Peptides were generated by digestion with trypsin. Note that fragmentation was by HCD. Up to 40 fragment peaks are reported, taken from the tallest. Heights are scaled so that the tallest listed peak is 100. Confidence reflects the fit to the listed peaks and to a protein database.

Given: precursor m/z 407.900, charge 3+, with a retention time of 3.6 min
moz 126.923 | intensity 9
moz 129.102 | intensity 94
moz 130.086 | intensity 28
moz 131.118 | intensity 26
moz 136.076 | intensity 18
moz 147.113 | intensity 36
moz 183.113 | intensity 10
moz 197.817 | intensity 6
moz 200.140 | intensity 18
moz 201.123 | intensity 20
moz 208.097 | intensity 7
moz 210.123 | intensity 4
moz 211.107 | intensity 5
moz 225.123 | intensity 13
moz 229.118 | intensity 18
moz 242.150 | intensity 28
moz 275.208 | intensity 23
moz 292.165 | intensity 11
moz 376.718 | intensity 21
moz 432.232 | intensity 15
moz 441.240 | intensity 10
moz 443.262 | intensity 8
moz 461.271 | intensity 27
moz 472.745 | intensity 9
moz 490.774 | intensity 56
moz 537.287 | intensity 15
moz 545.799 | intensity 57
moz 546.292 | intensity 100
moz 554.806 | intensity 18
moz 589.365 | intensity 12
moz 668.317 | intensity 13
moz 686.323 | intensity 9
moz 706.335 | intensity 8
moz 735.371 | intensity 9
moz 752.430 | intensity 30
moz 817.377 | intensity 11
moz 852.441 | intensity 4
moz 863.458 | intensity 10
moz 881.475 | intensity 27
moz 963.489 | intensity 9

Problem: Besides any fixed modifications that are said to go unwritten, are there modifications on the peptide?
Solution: The answer is no.

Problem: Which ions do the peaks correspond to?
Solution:
147.113,y(1) +K
275.208,y(2) +K
461.271,y(4) +GE
589.365,y(5) +K
752.430,y(6) +Y
376.718,y(6)(2+)
881.475,y(7) +E
441.240,y(7)(2+)
490.774,y(8)(2+) +V
554.806,y(9)(2+) +Q
242.150,b(2) +IQ
129.102,y(1)-H2O
130.086,y(1)-NH3
443.262,y(4)-H2O
863.458,y(7)-H2O
432.232,y(7)-H2O(2+)
545.799,y(9)-H2O(2+)
546.292,y(9)-NH3(2+)
225.123,b(2)-NH3
201.123,VE-CO internal
211.107,VE-H2O internal
229.118,VE internal
292.165,YK internal
136.076,Y immonium

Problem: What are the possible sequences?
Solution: IQVEYKGEKK
Confidence: 99%

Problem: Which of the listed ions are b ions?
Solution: b2.

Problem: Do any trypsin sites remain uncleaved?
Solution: 2 missed: after K6 and K9.

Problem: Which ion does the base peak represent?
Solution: The peak at m/z 546.292 belongs to y(9)-NH3(2+), i.e. the last 9 residues (QVEYKGEKK), charge 2+ after loss of ammonia.

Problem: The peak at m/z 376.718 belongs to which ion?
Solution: For m/z 376.718, the assignment is y(6)(2+): the last 6 residues (YKGEKK), charge 2+.